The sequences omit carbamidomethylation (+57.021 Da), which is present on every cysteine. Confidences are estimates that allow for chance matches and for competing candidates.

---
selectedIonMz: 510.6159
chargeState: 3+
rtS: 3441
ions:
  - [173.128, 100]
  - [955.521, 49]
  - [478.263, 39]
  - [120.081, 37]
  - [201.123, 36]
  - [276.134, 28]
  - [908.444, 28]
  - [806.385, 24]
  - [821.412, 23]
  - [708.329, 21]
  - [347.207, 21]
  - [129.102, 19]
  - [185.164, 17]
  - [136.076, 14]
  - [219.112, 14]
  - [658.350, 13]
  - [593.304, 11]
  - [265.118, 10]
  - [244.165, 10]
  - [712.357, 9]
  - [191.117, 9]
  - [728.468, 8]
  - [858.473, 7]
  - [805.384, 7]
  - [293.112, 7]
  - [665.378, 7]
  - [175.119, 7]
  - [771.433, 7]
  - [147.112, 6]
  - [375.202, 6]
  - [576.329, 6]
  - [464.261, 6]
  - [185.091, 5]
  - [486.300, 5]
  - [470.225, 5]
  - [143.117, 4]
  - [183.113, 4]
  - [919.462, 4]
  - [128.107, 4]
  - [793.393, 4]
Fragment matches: y1 +K = 147.112, y2 +P = 244.165, y4 +NK = 486.300, y6 +GD = 658.350, y7 +L = 771.433, y8 +S = 858.473, y9 +P = 955.521, y9^2 = 478.263, b2 +SL = 201.123, y1-H2O = 129.102, b2-H2O = 183.113, a2 = 173.128, int(PS) = 185.091, int(FA-CO) = 191.117, int(FA) = 219.112, int(FAG) = 276.134, int(FAGV) = 375.202, int(PSLGD) = 470.225, immonium F = 120.081
Match: SLFAGVPSLGDNKPK, probability 0.99
Molecular formula: C69H112N18O21
Matched intensity: 62%
Bond coverage: 8 of 14
Source protein: Surfeit locus protein 4 homolog (A0A7M6W5M7)
Position in protein: 140-154
Organism: Nasonia vitripennis
Observed mass: 1528.826 Da
Residues the ladder does not order: S1-L2, F3-V6, G10-D11, N12-K13
Another precursor seems to contribute: ISLDEAAFR (2+, m/z 511.27): y1 = 175.119, y4 = 464.261, y5 = 593.304, y6 = 708.329, y7 = 821.412, y8 = 908.444

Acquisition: Source organism: Nasonia vitripennis. Proteins were proteolysed with trypsin. Which instrument? Q Exactive HF.